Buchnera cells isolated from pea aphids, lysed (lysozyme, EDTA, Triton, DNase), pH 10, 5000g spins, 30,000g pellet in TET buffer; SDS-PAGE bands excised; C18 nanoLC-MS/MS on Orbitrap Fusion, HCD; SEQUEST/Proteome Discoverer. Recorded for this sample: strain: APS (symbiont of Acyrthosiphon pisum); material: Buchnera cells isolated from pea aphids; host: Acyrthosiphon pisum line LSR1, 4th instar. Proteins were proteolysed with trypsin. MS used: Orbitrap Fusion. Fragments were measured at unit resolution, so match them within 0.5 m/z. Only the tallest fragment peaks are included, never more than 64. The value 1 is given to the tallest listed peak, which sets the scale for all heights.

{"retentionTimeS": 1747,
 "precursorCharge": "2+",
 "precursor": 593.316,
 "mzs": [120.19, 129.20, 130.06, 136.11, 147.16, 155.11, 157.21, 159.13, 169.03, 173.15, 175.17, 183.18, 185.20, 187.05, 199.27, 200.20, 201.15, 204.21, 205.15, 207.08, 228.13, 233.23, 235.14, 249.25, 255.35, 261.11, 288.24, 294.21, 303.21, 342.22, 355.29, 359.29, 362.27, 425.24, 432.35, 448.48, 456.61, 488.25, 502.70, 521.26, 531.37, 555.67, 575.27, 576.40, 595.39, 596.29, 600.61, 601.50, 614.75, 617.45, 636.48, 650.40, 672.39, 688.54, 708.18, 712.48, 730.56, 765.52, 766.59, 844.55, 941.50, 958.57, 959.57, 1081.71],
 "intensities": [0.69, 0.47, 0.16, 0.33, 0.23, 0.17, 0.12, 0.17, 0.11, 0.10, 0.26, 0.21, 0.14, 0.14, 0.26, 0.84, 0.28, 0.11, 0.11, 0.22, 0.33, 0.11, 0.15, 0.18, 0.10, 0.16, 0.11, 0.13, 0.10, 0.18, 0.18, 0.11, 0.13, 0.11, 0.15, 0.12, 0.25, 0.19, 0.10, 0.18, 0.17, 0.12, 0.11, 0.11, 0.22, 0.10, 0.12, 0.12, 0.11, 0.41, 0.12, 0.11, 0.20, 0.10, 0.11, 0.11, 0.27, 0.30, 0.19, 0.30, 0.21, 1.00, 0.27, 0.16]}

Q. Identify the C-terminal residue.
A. It is arginine (R).

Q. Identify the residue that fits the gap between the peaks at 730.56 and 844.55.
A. Measured gap 113.99 versus residue mass 114.04: a match to asparagine (N).

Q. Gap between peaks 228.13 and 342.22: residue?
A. The peaks are 114.09 apart, matching asparagine (N) with residue mass 114.04.

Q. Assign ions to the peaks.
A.
958.57  y8
200.20  a2
617.45  y5
228.13  b2
844.55  y7
730.56  y6
959.57  y8 iso1
175.17  y1
941.50  y8-NH3
488.25  y4
342.22  b3
157.21  y1-H2O
288.24  y2
359.29  y3
712.48  y6-H2O

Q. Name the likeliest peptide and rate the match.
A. NINNIEEAIR - firm, 99%

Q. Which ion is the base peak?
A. The identity of the m/z 958.57 peak is y8: the last 8 residues (NNIEEAIR), charge 1+.